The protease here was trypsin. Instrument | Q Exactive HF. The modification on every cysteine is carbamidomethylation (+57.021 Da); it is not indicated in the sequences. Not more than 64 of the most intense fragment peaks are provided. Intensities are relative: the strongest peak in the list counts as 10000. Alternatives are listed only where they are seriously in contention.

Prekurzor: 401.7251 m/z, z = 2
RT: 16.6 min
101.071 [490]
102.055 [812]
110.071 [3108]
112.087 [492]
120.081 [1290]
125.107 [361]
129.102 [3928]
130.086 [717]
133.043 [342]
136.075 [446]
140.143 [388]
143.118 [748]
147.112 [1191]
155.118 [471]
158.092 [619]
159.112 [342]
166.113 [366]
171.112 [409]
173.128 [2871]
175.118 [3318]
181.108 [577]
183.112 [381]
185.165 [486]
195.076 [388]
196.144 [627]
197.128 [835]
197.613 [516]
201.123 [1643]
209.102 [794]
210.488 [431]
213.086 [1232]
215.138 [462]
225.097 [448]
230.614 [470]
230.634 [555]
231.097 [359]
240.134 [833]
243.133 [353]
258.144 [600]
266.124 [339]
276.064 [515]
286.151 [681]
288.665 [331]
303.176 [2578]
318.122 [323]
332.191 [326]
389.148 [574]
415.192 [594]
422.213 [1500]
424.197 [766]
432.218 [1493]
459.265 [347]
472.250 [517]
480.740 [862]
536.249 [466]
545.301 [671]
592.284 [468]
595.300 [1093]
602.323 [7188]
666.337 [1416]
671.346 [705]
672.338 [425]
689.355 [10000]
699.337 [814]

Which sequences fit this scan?
LSGELQR
Probability correct: 85%
Next best: LSGLEQR (10%)

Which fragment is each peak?
175.118 (y1), 303.176 (y2), 545.301 (y4), 602.323 (y5), 689.355 (y6), 201.123 (b2), 258.144 (b3), 158.092 (y1-NH3), 286.151 (y2-NH3), 671.346 (y6-H2O), 183.112 (b2-H2O), 240.134 (b3-H2O), 173.128 (a2), 215.138 (internal-EL-CO), 243.133 (internal-EL), 101.071 (immonium Q), 102.055 (immonium E), 112.087 (immonium R-NH3)

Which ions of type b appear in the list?
b2 and b3.

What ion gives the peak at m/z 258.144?
m/z 258.144, ion b3, the first 3 residues (LSG), charge 1+.

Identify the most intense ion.
The peak at m/z 689.355 is assigned to y6, which represents the last 6 residues (SGELQR), charge 1+.